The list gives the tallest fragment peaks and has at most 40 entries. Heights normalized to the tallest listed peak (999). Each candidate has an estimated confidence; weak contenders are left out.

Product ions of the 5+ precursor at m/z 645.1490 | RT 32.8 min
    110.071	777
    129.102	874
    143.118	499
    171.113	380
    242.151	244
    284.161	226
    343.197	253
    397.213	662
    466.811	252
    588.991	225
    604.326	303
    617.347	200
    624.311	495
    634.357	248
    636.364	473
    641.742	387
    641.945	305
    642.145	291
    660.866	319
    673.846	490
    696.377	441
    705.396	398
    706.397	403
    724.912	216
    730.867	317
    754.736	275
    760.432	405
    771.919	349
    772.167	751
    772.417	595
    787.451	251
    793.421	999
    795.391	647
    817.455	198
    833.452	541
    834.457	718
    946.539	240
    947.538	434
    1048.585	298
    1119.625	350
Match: HPDRKQAVEDAVNEIAKITGQKPSVTYAR
Match confidence: probable
Mods: none; Calculated monoisotopic mass: 3220.6953 Da; Precursor mass error: +4.1 ppm; Share of listed intensity explained: 47%; Bonds covered: 11 of 28; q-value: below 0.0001; From protein: Large ribosomal subunit protein uL5 (rplE, B2UQM3); Residues: 45-73; Measured neutral mass: 3220.709 Da; Stretches of unproven order: H1-A7, V8-A11, T19-K22, S24-R29
Peak labels:
    110.071	777 = Imm-H
    129.102	874 = n/a
    143.118	499 = n/a
    171.113	380 = n/a
    242.151	244 = n/a
    284.161	226 = internal-PSV
    343.197	253 = n/a
    397.213	662 = y7++
    466.811	252 = n/a
    588.991	225 = n/a
    604.326	303 = y11++
    617.347	200 = n/a
    624.311	495 = b11++
    634.357	248 = n/a
    636.364	473 = n/a
    641.742	387 = parent-NH3^5
    641.945	305 = parent-NH3^5 isotope
    642.145	291 = parent-NH3^5 2nd isotope
    660.866	319 = y12++
    673.846	490 = b12++
    696.377	441 = y6+
    705.396	398 = n/a
    706.397	403 = n/a
    724.912	216 = y13++
    730.867	317 = b13++
    754.736	275 = n/a
    760.432	405 = y14++
    771.919	349 = n/a
    772.167	751 = n/a
    772.417	595 = n/a
    787.451	251 = n/a
    793.421	999 = y7+
    795.391	647 = b14++
    817.455	198 = n/a
    833.452	541 = b7+
    834.457	718 = n/a
    946.539	240 = n/a
    947.538	434 = n/a
    1048.585	298 = n/a
    1119.625	350 = n/a
Likely interfering peptide: GIATLQAAMLATK (2+), giving b2+ 171.11, b3+ 242.15, b4+ 343.20, y6+ 634.36, y7+ 705.40, y9+ 946.54

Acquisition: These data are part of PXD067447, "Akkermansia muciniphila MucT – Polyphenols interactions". Sampled organism(s): Akkermansia muciniphila ATCC BAA-835. Experimental condition: strain: MucT (ATCC BAA-835); material: cells; medium: basal medium; treatment: vehicle control; time: 12 h. Proteins were digested with trypsin. Precursors were fragmented using HCD; instrument: Orbitrap Exploris 480.